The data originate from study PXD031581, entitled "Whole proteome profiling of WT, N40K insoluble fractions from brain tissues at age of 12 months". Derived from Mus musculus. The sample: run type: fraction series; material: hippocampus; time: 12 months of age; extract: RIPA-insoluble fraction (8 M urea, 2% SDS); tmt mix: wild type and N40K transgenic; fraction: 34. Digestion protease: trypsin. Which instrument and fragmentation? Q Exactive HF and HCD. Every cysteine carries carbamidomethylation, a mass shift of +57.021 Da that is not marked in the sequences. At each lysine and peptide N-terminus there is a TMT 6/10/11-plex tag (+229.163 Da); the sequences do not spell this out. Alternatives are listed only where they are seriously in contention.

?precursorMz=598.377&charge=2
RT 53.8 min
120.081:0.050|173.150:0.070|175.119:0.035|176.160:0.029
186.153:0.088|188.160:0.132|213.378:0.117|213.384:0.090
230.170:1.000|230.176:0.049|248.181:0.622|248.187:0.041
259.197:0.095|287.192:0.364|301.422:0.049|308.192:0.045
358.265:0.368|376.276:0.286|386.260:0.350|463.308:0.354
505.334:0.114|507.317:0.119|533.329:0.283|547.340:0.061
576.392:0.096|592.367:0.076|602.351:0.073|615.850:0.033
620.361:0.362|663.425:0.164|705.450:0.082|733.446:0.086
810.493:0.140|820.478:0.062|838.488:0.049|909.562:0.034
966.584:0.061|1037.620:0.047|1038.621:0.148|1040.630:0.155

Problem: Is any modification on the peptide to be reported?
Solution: No, none.

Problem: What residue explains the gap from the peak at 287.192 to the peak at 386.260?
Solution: Measured gap 99.068 versus residue mass 99.068: a match to valine (V).

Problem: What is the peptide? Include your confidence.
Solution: GVFSISK
Assignment confidence: very strong, 99%

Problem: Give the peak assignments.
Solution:
y1+	376.28
y2+	463.31
y3+	576.39
y4+	663.43
y5+	810.49
y6+	909.56
b1+	287.19
b2+	386.26
b3+	533.33
b4+	620.36
b5+	733.45
b6+	820.48
b4-H2O+	602.35
a1+	259.20
a2+	358.27
a3+	505.33
a4+	592.37
a5+	705.45
immonium F	120.08
intact tag	230.17

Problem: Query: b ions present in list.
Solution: b1, b2, b3, b4, b5 and b6.

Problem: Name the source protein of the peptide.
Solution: human endogenous retrovirus K endopeptidase (gag, Q61213), residues 628 to 634.

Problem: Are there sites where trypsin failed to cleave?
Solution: Zero.